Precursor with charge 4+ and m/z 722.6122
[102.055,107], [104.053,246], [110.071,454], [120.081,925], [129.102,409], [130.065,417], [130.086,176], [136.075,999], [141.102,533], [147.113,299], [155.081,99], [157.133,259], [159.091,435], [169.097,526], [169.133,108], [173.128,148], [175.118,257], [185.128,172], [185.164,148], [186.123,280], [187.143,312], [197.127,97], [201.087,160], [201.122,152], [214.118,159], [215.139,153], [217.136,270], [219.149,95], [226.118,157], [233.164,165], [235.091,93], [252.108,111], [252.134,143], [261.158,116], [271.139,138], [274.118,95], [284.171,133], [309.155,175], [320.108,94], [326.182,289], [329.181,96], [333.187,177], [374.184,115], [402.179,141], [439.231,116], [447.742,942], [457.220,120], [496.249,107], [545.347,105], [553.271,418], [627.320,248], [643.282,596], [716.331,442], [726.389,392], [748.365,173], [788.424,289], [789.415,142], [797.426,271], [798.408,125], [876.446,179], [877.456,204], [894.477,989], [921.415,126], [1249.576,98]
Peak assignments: 102.06: imm. E | 104.05: imm. M | 110.07: imm. H | 129.10: y1-H2O | 130.09: y1-NH3 | 147.11: y1 | 159.09: imm. W | 186.12: a3 | 214.12: b3 | 226.12: PAG internal | 271.14: b4 | 284.17: y2 | 320.11: GMM internal | 326.18: y6-H2O++ | 329.18: TLN internal | 374.18: a5 | 402.18: b5 | 439.23: y9-NH3++ | 447.74: y9++ | 726.39: y7 | 797.43: y8 | 877.46: y9-NH3 | 894.48: y9
Match: GGVGMMITGGISPNHEGWLVPAGGTLNHK - 90%
Formula: C126H199N37O37S2 | Calculated mass: 2886.4269 Da | Explained intensity: 40% | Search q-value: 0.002 | Measured neutral mass: 2886.420 Da | Residues whose order the peaks leave open: G1-V3, M6-V20, G23-N27

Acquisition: Enzyme used for proteolysis: trypsin. Mass spectrometer: Q Exactive. Fragmentation method: HCD.